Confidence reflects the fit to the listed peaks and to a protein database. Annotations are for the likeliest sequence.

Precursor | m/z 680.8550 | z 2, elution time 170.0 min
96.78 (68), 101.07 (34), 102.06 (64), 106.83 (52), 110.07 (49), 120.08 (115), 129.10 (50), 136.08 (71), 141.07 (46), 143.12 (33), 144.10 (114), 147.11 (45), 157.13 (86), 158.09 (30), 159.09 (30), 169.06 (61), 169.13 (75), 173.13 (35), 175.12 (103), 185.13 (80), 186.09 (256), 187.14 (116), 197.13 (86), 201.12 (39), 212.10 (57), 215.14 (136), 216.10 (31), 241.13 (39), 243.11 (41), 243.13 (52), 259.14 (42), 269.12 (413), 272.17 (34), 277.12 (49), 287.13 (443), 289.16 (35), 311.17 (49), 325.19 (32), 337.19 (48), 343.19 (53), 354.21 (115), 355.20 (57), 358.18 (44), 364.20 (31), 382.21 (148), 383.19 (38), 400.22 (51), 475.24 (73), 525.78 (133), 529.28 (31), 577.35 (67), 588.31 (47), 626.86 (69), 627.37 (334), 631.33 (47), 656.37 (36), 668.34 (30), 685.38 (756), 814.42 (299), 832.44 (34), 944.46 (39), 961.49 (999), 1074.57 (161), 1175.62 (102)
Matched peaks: 961.49 = y7 | 685.38 = y5 | 287.13 = b3 | 269.12 = b3-H2O | 814.42 = y6 | 186.09 = b2 | 1074.57 = y8 | 382.21 = b4-H2O | 215.14 = internal TI | 187.14 = internal TI-CO | 120.08 = imm(F) | 175.12 = y1 | 1175.62 = y9 | 197.13 = internal TI-H2O | 475.24 = y3 | 102.06 = imm(E) | 169.06 = b2-NH3 | 343.19 = y5++ | 400.22 = b4 | 277.12 = internal FE | 259.14 = a3 | 944.46 = y7-NH3 | 383.19 = b4-NH3 | 289.16 = y2 | 216.10 = internal NT | 529.28 = b5-H2O | 158.09 = a2 | 159.09 = imm(W)
Proposed peptide: ANTIFEPIWNR (confidence 99%)
Modifications: none; Error: +1.4 ppm; Bonds covered: 8 of 10; Measured neutral mass: 1359.695 Da; Peptide ends: one end was not made by the enzyme

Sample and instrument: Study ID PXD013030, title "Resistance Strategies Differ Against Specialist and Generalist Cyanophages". Conditions of this sample: organism: Synechococcus; treatment: cyanophage infection. Peptides were produced with trypsin as the protease. Setup: Q Exactive, HCD.